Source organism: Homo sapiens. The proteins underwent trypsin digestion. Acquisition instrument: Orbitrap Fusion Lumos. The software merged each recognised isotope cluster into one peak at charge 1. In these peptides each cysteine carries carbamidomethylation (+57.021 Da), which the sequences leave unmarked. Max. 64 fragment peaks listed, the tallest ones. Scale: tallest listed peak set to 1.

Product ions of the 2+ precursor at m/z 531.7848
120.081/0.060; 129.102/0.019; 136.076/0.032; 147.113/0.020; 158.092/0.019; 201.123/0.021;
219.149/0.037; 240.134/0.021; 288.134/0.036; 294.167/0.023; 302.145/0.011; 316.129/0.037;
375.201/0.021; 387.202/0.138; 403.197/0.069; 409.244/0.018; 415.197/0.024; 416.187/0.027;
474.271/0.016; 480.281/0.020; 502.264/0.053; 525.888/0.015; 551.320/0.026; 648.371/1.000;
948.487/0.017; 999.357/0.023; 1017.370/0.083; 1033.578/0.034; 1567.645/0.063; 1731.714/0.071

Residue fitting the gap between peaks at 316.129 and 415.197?
The peaks are 99.068 apart, matching valine (V) with residue mass 99.068.

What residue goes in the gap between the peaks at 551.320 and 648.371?
The distance between the peaks is 97.051, which fits the residue mass of proline (P), 97.053.

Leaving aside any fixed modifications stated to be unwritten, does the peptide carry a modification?
Yes. To be listed: cyclisation to pyroglutamate on the N-terminus.

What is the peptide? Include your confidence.
[Gln->pyro-Glu]-QGFVPAAYVK
Estimated confidence: firm, 99%

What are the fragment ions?
* 120.08 = F immonium
* 129.10 = y1-H2O
* 136.08 = Y immonium
* 147.11 = y1
* 240.13 = internal-PAA
* 288.13 = a3
* 316.13 = b3
* 387.20 = a4
* 403.20 = internal-PAAY
* 409.24 = y3
* 415.20 = b4
* 480.28 = y4
* 502.26 = internal-PAAYV
* 551.32 = y5
* 648.37 = y6

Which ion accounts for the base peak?
m/z 648.371 is identified as y6, representing the last 6 residues (PAAYVK), charge 1+.

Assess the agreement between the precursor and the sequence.
Since the calculated m/z is 531.7846, the error works out to +0.4 ppm.

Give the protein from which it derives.
Spectrin alpha chain, non-erythrocytic 1 (SPTAN1, Q13813), residues 1013 to 1022.

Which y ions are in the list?
y1, y3, y4, y5 and y6.